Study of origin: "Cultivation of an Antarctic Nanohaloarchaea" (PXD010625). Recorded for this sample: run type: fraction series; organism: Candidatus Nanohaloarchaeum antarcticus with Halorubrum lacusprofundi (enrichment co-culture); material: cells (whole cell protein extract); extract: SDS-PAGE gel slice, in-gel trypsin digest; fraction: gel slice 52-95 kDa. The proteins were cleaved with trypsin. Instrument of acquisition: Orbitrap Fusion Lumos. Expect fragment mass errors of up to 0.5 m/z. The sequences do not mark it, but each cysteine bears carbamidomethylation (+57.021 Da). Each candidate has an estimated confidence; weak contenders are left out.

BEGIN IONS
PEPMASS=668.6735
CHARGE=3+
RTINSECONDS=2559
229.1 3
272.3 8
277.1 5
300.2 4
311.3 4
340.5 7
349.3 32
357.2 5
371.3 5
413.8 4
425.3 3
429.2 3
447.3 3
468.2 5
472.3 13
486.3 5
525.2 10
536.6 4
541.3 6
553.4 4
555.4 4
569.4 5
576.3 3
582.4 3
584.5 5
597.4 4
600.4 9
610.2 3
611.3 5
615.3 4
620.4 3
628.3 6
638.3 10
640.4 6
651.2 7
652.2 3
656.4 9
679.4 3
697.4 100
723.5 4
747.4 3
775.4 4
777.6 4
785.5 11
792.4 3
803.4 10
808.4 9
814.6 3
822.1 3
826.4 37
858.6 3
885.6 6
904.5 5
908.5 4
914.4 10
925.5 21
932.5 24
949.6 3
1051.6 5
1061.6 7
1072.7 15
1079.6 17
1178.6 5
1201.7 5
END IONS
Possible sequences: {"EGGLEGLFEFVEPQTVPR": 0.99}
Mass error: -0.7 ppm
Matched intensity: 71%
Bonds covered: 12 of 17
Annotation:
ion	m/z
y2	272.3
y6 2+	349.3
b4	357.2
y3	371.3
y7 2+	413.8
y4	472.3
b5	486.3
b6-H2O	525.2
y5-H2O	582.4
y5	600.4
b7-H2O	638.3
b7	656.4
y6-H2O	679.4
y6	697.4
a8	775.4
b8-H2O	785.5
b8	803.4
y7-H2O or b15-H2O 2+	808.4
y7	826.4
y8-NH3	908.5
b9-H2O	914.4
y8	925.5
b9	932.5
y9	1072.7
b10	1079.6
b11	1178.6
y10	1201.7